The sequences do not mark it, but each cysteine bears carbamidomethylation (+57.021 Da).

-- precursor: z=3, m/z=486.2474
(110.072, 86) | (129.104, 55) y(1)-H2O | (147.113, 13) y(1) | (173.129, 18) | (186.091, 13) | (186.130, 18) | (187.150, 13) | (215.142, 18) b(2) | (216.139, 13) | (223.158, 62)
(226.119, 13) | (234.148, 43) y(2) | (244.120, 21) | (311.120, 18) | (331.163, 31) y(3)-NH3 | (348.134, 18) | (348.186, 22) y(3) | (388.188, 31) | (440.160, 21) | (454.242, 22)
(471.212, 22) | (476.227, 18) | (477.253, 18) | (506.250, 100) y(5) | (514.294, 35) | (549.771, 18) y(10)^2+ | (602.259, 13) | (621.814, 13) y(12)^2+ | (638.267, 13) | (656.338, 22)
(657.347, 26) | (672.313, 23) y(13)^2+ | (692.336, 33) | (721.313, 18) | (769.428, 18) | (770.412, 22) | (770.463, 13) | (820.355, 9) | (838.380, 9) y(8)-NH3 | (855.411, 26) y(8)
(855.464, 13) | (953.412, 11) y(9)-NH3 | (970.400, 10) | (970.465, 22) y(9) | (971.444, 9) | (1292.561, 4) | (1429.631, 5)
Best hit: ITSGKDYSVSANSK
Confidence in the match: firm, 99%
Precursor error: -0.1 ppm
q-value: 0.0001
Organism: Oryctolagus cuniculus
Observed mass: 1455.720 Da
Order taken from the database: S3-G4, Y7-V9, S10-A11

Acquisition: The sample analysed here came from Oryctolagus cuniculus. The study asks whether 18 generations of selection for daily weight gain in a paternal rabbit line changed semen traits, the seminal plasma and sperm proteome, and fertility, by comparing two groups re-derived from vitrified embryos. These runs form a spectral library: a pool of seminal plasma from both groups, split into gel slices and run in data-dependent mode to support later SWATH quantification. Conditions of this sample: strain: paternal line R; material: seminal plasma; extract: 1D SDS-PAGE gel slices, in-gel trypsin digest. Digestion enzyme: trypsin. The instrument in this experiment was TripleTOF 5600.